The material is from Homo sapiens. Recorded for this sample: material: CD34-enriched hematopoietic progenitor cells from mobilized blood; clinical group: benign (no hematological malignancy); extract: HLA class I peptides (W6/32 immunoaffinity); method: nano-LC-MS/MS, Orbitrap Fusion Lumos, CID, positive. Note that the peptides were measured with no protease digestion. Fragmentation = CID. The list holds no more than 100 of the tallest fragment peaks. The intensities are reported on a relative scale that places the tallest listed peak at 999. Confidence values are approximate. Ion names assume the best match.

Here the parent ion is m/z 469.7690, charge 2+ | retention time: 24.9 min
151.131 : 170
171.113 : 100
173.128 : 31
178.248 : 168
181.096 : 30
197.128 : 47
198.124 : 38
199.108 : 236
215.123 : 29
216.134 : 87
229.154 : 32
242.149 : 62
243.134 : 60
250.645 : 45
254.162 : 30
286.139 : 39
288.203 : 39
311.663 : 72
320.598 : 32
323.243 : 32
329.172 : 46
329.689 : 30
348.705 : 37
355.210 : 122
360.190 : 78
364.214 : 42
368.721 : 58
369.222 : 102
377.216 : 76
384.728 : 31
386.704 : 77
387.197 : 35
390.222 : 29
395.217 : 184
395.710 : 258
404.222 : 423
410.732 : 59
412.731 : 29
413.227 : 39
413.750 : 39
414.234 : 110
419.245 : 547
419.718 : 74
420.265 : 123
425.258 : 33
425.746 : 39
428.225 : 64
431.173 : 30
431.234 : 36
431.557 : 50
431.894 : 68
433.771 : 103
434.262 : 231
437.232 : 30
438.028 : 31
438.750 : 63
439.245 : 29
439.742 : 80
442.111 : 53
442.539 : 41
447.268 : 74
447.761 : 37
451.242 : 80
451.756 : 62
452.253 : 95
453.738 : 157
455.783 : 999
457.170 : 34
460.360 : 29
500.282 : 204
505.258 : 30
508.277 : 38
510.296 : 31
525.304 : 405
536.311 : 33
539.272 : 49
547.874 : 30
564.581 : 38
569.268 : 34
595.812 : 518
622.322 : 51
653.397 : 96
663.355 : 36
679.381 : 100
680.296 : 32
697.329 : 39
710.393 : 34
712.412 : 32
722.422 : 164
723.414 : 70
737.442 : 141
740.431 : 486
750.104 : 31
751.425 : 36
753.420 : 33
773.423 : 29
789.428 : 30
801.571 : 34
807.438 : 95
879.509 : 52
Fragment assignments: y5 (525.304), y6 (653.397), y7 (740.431), y8^2+ (419.245), b2 (199.108), b3 (286.139), b4 (414.234), b7 (679.381), b8 (807.438), b8^2+ (404.222), y2-H2O (242.149), y2-NH3 (243.134), y5-NH3 (508.277), y7-H2O (722.422), y8-NH3^2+ (410.732), b2-H2O (181.096), b8-H2O (789.428), b8-H2O^2+ (395.217), b8-NH3^2+ (395.710), a2 (171.113)
Potential peptides:
* TPSKPPAQL - almost certain
Modifications: none | Calculated monoisotopic mass: 937.5233 Da | Explained intensity: 37% | Bonds covered: 6 of 8 | From protein: DNA repair protein XRCC1 (XRCC1, P18887) | Taxon: Homo sapiens | Neutral mass: 937.523 Da